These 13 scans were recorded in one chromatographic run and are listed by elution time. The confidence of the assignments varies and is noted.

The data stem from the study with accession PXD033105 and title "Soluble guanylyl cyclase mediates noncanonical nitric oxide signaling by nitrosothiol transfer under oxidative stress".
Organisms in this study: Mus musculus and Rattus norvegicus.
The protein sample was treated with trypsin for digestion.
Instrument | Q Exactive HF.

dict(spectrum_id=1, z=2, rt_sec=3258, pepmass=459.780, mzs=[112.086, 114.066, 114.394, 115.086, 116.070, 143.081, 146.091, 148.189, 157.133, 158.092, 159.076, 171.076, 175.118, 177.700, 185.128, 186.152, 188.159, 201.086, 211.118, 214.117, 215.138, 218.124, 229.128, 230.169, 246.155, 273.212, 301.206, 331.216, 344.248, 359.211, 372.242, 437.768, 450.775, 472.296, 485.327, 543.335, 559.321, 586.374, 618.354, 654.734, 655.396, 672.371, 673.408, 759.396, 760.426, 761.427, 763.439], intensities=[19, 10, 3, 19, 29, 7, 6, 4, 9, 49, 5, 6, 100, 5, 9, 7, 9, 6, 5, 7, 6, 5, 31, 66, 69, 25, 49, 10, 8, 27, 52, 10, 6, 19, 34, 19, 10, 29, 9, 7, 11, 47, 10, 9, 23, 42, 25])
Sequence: [TMT6plex]-AALTSAR
Confidence: 40%
Alternatives: [TMT6plex]-AALSTAR (35%); another sequence or form (25%)
More than one peptide fits the precursor and some of the fragments.
Matched peaks (top candidate): 112.086 R-NH3 immonium, 157.133 AL-CO internal, 158.092 y1-NH3+, 159.076 SA internal, 175.118 y1+, 185.128 AL internal, 215.138 LT internal, 229.128 y2-NH3+, 230.169 cleaved tag, 246.155 y2+, 273.212 a1+, 301.206 b1+, 344.248 a2+, 372.242 b2+, 450.775 prec-H2O++, 485.327 b3+, 586.374 b4+, 618.354 y6+, 655.396 b5-H2O+, 673.408 b5+

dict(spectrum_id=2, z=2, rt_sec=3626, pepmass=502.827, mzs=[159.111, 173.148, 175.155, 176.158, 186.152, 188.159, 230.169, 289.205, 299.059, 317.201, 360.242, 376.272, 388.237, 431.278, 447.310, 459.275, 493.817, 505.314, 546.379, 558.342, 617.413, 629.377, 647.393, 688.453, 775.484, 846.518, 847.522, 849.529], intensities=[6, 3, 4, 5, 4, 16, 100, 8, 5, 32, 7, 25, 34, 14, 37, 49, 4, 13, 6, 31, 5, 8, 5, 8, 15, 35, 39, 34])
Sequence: no peptide assigned

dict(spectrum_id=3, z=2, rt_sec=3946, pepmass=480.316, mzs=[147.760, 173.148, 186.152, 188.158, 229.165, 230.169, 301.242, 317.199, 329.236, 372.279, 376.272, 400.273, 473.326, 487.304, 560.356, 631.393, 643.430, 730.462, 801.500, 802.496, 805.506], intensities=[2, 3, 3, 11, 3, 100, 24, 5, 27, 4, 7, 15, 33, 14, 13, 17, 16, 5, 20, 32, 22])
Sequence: no confident match

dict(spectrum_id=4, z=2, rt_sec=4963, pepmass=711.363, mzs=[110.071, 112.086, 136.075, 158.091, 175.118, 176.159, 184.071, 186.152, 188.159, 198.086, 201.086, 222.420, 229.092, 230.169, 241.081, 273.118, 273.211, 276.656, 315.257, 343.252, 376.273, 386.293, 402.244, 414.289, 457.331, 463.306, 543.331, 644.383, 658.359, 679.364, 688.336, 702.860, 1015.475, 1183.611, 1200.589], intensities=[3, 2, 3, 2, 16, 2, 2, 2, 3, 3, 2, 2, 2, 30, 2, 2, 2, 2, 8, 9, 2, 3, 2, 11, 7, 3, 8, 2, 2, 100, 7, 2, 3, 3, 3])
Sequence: [TMT6plex]-LAETM[Oxidation]NNIDR
Confidence: 80%
Alternatives: another sequence or form (20%)
Matched peaks: 112.086 R-NH3 immonium, 158.091 y1-NH3+, 175.118 y1+, 230.169 cleaved tag, 273.118 y2-NH3+, 315.257 a1+, 343.252 b1+, 386.293 a2+, 414.289 b2+, 543.331 b3+, 644.383 b4+, 679.364 prec-CH4SO++, 1015.475 y9-CH4SO+, 1183.611 b9-CH4SO+

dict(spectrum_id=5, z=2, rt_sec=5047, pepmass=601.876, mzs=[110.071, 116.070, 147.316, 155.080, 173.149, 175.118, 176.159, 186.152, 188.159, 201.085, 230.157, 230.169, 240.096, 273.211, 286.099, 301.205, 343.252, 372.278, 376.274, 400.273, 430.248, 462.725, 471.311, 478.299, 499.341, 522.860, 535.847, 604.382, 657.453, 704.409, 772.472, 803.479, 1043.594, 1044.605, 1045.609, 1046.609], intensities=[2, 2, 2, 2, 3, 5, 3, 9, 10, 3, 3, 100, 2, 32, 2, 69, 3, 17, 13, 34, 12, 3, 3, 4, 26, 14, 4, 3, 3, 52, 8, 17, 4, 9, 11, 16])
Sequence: [TMT6plex]-AVVPGSSK[TMT6plex]
Confidence: 45%
Alternatives: another sequence or form (55%)
Matched peaks: 155.080 PG internal, 230.169 cleaved tag, 273.211 a1+, 301.205 b1+, 372.278 a2+, 376.274 y1+, 400.273 b2+, 499.341 b3+, 704.409 y5+, 803.479 y6+

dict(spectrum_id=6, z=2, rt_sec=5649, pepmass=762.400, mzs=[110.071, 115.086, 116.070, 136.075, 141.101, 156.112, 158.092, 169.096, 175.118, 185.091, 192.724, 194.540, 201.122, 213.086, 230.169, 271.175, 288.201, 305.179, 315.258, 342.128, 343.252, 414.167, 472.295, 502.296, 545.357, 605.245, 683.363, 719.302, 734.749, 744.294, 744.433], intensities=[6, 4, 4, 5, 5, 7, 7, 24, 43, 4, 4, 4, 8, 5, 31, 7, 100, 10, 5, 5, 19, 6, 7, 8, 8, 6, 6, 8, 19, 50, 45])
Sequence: not identified

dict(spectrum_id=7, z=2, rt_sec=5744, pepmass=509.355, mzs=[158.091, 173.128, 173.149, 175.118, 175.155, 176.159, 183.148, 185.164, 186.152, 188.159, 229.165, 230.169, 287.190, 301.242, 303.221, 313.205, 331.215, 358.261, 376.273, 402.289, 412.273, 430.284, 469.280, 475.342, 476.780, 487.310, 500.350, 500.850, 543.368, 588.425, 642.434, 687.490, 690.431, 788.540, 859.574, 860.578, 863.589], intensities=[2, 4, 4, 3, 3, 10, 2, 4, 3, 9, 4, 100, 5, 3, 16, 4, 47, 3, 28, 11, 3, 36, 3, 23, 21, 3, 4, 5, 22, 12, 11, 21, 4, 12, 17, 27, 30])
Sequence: none found

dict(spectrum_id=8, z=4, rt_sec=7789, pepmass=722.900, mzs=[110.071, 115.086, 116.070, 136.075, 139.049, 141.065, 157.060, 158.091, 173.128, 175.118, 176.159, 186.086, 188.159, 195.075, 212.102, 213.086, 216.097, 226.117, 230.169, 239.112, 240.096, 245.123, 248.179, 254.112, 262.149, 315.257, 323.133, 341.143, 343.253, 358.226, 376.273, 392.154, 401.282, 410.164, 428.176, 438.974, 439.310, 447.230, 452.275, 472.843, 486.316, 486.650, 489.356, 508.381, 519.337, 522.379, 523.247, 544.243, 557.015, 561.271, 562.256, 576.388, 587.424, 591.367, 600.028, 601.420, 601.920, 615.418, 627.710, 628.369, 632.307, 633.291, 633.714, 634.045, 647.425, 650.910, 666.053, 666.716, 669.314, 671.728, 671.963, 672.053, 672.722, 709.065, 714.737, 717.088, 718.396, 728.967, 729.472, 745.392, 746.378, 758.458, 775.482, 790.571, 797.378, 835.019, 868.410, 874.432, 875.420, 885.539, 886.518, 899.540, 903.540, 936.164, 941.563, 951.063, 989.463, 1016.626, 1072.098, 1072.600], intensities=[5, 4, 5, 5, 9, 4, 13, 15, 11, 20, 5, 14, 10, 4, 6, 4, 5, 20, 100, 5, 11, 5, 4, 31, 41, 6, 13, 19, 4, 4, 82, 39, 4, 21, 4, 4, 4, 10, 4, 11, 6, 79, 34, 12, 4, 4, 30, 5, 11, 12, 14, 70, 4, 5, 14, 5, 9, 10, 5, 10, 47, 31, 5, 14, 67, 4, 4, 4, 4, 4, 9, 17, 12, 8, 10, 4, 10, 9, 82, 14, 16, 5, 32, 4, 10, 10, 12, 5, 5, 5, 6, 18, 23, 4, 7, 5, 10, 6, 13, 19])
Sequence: unassigned

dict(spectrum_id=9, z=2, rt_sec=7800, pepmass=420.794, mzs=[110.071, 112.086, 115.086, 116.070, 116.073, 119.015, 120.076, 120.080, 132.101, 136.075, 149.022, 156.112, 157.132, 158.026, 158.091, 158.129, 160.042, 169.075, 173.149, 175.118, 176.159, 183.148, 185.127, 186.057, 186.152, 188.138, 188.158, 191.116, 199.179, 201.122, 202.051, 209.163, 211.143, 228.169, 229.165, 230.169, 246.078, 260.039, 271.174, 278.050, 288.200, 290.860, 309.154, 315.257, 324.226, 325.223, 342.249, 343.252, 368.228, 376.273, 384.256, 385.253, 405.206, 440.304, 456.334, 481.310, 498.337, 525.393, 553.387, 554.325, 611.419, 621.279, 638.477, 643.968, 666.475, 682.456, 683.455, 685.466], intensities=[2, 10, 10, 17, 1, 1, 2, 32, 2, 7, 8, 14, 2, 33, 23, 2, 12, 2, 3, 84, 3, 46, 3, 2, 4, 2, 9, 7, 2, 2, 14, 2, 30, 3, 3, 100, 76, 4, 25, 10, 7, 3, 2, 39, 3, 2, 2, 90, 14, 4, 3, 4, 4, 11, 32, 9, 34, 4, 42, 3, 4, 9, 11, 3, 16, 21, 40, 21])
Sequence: unassigned

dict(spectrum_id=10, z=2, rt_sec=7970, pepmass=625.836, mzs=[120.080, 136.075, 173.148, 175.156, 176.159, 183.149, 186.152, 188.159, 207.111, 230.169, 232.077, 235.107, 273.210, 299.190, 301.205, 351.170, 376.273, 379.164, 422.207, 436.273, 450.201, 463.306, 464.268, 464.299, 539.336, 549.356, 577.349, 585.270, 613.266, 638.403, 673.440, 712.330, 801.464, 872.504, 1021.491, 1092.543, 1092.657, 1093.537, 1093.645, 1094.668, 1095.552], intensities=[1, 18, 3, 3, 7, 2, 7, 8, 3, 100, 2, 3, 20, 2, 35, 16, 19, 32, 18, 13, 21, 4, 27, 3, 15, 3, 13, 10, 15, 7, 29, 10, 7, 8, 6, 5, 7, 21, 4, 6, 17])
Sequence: none found

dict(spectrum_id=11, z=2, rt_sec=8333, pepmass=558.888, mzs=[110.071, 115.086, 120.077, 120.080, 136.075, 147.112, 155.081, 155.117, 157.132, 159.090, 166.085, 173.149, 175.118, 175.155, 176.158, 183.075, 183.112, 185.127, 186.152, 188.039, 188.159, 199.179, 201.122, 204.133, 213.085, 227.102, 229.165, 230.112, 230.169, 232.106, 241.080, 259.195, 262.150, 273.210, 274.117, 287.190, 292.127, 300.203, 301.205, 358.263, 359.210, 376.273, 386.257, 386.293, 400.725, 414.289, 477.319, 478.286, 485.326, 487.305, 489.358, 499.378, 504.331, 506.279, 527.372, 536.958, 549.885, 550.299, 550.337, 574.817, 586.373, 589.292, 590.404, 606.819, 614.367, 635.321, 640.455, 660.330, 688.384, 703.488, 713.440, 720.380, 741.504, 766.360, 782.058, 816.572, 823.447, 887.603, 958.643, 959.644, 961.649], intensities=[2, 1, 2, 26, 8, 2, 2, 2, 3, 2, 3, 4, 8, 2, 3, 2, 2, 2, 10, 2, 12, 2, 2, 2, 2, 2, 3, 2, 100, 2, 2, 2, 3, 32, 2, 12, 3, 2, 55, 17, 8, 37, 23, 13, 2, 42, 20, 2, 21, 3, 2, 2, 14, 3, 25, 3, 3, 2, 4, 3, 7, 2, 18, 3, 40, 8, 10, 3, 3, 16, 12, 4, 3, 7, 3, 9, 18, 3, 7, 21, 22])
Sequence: none found

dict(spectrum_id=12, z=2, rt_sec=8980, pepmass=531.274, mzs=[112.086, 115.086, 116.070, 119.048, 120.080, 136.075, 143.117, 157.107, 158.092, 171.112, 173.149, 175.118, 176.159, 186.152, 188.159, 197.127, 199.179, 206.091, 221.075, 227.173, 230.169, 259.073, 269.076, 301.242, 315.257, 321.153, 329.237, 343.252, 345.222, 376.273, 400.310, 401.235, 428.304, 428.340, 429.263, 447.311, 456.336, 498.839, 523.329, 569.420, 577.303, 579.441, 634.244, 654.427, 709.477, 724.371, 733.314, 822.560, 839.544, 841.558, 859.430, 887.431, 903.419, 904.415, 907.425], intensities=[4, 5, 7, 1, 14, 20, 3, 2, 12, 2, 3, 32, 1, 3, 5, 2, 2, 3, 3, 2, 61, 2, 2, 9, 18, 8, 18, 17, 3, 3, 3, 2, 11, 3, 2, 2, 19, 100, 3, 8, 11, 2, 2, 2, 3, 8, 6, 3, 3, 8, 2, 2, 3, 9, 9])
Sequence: unidentified

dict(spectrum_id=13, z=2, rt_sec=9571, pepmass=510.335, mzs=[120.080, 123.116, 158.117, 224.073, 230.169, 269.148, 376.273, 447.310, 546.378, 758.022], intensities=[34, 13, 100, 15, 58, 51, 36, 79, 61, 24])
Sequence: no reliable match